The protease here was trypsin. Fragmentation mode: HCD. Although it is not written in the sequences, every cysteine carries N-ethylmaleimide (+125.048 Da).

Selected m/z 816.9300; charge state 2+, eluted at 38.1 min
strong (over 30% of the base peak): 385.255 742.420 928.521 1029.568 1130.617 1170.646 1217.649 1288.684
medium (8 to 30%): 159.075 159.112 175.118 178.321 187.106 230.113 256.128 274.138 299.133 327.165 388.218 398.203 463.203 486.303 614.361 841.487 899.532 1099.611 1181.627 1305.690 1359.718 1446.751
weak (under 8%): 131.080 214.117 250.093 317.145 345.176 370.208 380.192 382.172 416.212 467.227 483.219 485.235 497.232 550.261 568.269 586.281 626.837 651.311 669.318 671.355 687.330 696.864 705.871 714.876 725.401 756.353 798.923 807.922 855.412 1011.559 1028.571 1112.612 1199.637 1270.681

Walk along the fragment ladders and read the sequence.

A neutral mass of 1631.845 Da follows from the precursor at m/z 816.9300 with charge 2+.

Series: y; read from: C-terminus; start: water plus a proton (19.018):
y1 175.118: +156.100 = R
y3 385.255: +210.137 = a gap that fits L/I + P (order open)
y4 486.303: +101.048 = T
y5 614.361: +128.058 = Q
y6 742.420: +128.059 = Q
y7 841.487: +99.067 = V
y8 928.521: +87.034 = S
y9 1029.568: +101.047 = T
y10 1130.617: +101.049 = T
y11 1217.649: +87.032 = S
y12 1288.684: +71.035 = A
y13 1359.718: +71.034 = A
y14 1446.751: +87.033 = S
Delta mass, final y ion to intact peptide (MH+): 186.10 = a gap that fits S + V (order open)

b series, read from the N-terminus, beginning at a proton (1.007):
b? 187.106: +186.099 = a gap that fits W, or S + V (order open)
b? 274.138: +87.032 = S
b? 345.176: +71.038 = A
b? 416.212: +71.036 = A

Combined: [186.099 Da]SAASTTSVQQT[210.137 Da]R. These steps give only the mass of each gap.

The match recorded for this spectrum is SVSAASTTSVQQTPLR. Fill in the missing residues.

- SV: calculated 186.100, observed 186.099
- PL: calculated 210.137, observed 210.137
The whole peptide comes to 1631.848 Da, against 1631.845 measured.

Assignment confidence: 0.99
What each peak is: 175.12 (y1 +R), 385.26 (y3 +PL), 486.30 (y4 +T), 614.36 (y5 +Q), 742.42 (y6 +Q), 841.49 (y7 +V), 928.52 (y8 +S), 1029.57 (y9 +T), 1130.62 (y10 +T), 1217.65 (y11 +S), 1288.68 (y12 +A), 1359.72 (y13 +A), 1446.75 (y14 +S), 187.11 (b2 +SV), 274.14 (b3 +S), 345.18 (b4 +A), 416.21 (b5 +A), 1011.56 (y9-H2O), 1112.61 (y10-H2O), 1199.64 (y11-H2O), 1270.68 (y12-H2O), 671.36 (y13-H2O^2), 714.88 (y14-H2O^2), 256.13 (b3-H2O), 327.17 (b4-H2O), 398.20 (b5-H2O), 485.24 (b6-H2O), 586.28 (b7-H2O), 687.33 (b8-H2O), 159.11 (a2), 388.22 (a5), 807.92 (prec-H2O^2), 131.08 (internal SA-CO), 159.08 (internal SA), 230.11 (internal QT), 317.15 (internal SAAS)